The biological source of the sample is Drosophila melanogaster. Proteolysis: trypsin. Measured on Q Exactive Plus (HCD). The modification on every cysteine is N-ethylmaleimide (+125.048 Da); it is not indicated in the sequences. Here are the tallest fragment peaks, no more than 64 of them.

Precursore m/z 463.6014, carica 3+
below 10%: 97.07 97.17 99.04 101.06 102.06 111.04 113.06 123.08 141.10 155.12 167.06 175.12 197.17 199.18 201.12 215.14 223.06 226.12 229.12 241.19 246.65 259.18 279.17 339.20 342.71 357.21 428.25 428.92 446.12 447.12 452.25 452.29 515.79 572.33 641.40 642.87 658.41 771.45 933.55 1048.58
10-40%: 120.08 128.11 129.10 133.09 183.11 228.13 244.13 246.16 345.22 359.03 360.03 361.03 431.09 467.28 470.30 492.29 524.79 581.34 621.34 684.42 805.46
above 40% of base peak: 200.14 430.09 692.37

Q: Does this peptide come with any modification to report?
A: None.

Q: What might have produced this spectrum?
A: NIIDKLAEFVAR (confident, 99%)

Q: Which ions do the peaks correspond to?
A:
102.06 → imm. E
120.08 → imm. F
175.12 → y1
200.14 → a2
201.12 → int(ID-CO)
228.13 → b2
229.12 → int(ID)
244.13 → int(DK)
246.16 → y2
246.65 → y4 2+
345.22 → y3
357.21 → int(IDK)
428.25 → int(DKLA)
467.28 → y8 2+
470.30 → int(IIDK)
492.29 → y4
515.79 → y9-H2O 2+
524.79 → y9 2+
581.34 → y10 2+
621.34 → y5
692.37 → y6
805.46 → y7
933.55 → y8
1048.58 → y9

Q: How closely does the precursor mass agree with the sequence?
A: Calculation gives m/z 463.6014, hence an error of 0.0 ppm.

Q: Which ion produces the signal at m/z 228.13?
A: Ion: b2. m/z: 228.13. Corresponds to the first 2 residues (NI), charge 1+.

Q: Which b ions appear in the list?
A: b2.

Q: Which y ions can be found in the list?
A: y1, y2, y3, y4, y5, y6, y7, y8, y9 and y10.